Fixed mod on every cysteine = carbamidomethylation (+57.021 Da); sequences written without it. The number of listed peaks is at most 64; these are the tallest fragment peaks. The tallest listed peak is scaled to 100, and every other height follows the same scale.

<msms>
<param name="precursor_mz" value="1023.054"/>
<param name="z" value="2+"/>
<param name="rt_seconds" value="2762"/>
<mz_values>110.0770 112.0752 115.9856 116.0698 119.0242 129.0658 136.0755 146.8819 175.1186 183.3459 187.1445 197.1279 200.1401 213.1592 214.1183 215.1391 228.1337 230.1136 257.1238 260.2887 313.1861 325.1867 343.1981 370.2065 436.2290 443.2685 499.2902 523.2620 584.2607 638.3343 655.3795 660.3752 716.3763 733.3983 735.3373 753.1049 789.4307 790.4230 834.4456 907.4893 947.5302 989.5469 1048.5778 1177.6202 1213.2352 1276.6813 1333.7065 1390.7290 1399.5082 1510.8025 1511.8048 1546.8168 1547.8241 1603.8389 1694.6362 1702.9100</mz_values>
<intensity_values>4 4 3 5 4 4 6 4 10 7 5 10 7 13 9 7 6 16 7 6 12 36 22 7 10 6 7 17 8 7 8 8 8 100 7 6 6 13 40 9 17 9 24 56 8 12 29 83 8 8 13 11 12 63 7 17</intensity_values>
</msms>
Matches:
#1 ITQVGK[Formyl]GGVETLTPISFNR (prob. 90%)
Modifications: formylation on K6
Intensity explained: 78%
Precursor neutral mass: 2044.093 Da
Order taken from the database: I1-T2, P14-I15, F17-N18
Peaks accounted for: y1 175.1186, y3 436.2290, y4 523.2620, y6 733.3983, y7 834.4456, y8 947.5302, y9 1048.5778, y10 1177.6202, y11 1276.6813, y12 1333.7065, y13 1390.7290, y14 1546.8168, y15 1603.8389, y16 1702.9100, b2 215.1391, b3 343.1981, b5 499.2902, b6 655.3795, y6-NH3 716.3763, b2-H2O 197.1279, b3-H2O 325.1867, a2 187.1445, int. QV-CO 200.1401, int. GK[Formyl] 214.1183, int. QV 228.1337, int. TQ 230.1136, int. VGK[Formyl] 313.1861, int. VGK[Formyl]G 370.2065, y14 iso1 1547.8241

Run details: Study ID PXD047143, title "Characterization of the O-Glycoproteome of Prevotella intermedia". Derived from Prevotella intermedia ATCC 25611 = DSM 20706. Experimental condition: strain: ATCC 25611. Proteins were cut into peptides with trypsin. Instrument: Orbitrap Fusion Lumos.